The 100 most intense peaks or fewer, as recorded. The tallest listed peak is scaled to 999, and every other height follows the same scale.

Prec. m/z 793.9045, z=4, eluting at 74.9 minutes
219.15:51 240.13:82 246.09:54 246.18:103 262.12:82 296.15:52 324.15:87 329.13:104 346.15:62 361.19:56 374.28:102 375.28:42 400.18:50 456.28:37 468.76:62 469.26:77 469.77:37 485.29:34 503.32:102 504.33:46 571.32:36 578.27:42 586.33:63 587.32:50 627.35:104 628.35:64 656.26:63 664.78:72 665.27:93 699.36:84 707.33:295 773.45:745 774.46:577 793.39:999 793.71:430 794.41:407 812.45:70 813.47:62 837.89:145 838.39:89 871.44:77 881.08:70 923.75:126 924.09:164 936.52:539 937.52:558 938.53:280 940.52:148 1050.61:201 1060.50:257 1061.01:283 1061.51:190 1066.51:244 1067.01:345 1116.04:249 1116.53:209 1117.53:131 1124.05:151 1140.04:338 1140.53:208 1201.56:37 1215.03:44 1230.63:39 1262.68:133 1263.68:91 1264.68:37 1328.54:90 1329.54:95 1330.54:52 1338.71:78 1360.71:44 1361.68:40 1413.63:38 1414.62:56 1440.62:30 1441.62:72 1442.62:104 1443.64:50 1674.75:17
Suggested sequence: KDVIDQIQIPPQTEEMHWLHFSPVER (90%)
Modified residues: none
Elemental formula: C143H218N38O42S
Calculated monoisotopic mass: 3171.5812 Da
Intensity explained: 13%
Bonds covered: 8 of 25
Protein's organism: Mus musculus
Neutral mass: 3171.589 Da
Fragment assignments:
y5 587.32
y7 871.44
y17 2+ 1060.50
y17 3+ 707.33
b4 456.28
b5 571.32
b6 699.36
b7 812.45
b8 940.52
y17 2+ 13C 1061.01
y17 2+ 13C2 1061.51

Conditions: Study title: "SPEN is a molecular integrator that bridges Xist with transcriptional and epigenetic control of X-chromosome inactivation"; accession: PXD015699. The material is from Mus musculus. The sample: material: nuclear extract; extract: GFP-trap immunoprecipitate. The proteins had been digested by trypsin. The mass spectrometer used was Q Exactive HF-X, with HCD as the fragmentation method.